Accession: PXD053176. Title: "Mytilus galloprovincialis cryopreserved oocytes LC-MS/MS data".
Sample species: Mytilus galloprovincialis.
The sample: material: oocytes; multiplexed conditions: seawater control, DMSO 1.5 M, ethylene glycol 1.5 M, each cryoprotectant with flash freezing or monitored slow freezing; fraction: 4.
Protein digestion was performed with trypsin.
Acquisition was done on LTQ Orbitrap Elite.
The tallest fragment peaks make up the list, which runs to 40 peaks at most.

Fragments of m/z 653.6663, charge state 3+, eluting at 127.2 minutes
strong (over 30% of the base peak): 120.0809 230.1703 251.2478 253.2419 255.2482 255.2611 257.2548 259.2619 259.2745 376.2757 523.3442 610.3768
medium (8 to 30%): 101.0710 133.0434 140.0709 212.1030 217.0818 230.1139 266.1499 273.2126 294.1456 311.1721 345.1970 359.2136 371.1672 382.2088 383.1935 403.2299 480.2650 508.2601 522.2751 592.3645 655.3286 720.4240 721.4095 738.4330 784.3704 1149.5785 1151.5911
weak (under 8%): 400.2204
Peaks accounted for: [(101.0710, "a(1)"), (120.0809, "imm(F)"), (133.0434, "imm(C(cam))"), (212.1030, "b(2)-H2O"), (230.1139, "b(2)"), (230.1703, "cleaved tag"), (311.1721, "b(3)-H2O"), (376.2757, "y(1)"), (382.2088, "b(4)-H2O"), (383.1935, "b(4)-NH3"), (400.2204, "b(4)"), (523.3442, "y(2)"), (592.3645, "y(3)-H2O"), (610.3768, "y(3)"), (720.4240, "y(4)-H2O"), (721.4095, "y(4)-NH3"), (738.4330, "y(4)")]
Leading candidate: QTVAC[+57.0215]SEGQFLQSFK[+229.1629]
ID confidence: 90%
Modifications: carbamidomethylation on C5 and a TMT 6/10/11-plex tag on K15
Formula: C83[13C]4H136N21[15N]O27S
Monoisotopic mass: 1957.9771 Da
Mass error: +0.0 ppm
Matched intensity: 40%
Backbone bonds with an ion: 6 of 14
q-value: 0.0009
Protein: Uncharacterized protein (MGAL_10B069471, A0A8B6C1E0)
Species: Mytilus galloprovincialis